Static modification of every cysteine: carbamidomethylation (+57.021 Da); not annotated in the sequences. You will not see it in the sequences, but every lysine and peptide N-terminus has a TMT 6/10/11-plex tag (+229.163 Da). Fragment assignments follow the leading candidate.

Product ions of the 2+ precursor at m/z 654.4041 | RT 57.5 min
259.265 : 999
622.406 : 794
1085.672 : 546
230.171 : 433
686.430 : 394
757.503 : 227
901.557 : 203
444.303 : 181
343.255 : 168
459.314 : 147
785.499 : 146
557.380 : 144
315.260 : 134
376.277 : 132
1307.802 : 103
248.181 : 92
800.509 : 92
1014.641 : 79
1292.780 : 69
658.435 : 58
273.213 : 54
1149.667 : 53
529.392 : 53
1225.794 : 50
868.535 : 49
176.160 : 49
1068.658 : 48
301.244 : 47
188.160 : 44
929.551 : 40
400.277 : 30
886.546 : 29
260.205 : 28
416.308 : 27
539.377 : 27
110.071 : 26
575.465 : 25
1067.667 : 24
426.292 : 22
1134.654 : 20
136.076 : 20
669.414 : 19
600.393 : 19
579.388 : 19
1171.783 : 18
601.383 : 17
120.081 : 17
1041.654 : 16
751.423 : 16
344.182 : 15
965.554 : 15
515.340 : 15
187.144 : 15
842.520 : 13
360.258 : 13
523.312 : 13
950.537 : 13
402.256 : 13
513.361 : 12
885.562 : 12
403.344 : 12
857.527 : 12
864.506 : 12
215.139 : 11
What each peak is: y1 +K (376.277) | y2 +M(ox) (523.312) | y4 +EV (751.423) | y5 +I (864.506) | y6 +T (965.554) | b1 +L (343.255) | b2 +T (444.303) | b4 +IE (686.430) | b5 +V (785.499) | y2-CH4SO (459.314) | y5-CH4SO (800.509) | y6-CH4SO (901.557) | b2-H2O (426.292) | b3-H2O (539.377) | b6-CH4SO (868.535) | a1 (315.260) | a2 (416.308) | a3 (529.392) | a4 (658.435) | a5 (757.503) | precursor-CH4SO++ (622.406) | precursor (1307.802) | int. TIE (344.182) | cleaved tag (230.171)
Sequence: LTIEVM(ox)K
Certainty: weak
Next best: ITIEVM(ox)K (very weak)
I/L variants: identical fragment masses.
Observed mass: 1306.794 Da

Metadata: Sample source (organism): Bacillus subtilis PY79. Sample conditions: strain: PY79; material: mature spores; extract: high pH reversed-phase peptide fraction; fraction: 5. enzyme=trypsin. MS used: Orbitrap Fusion.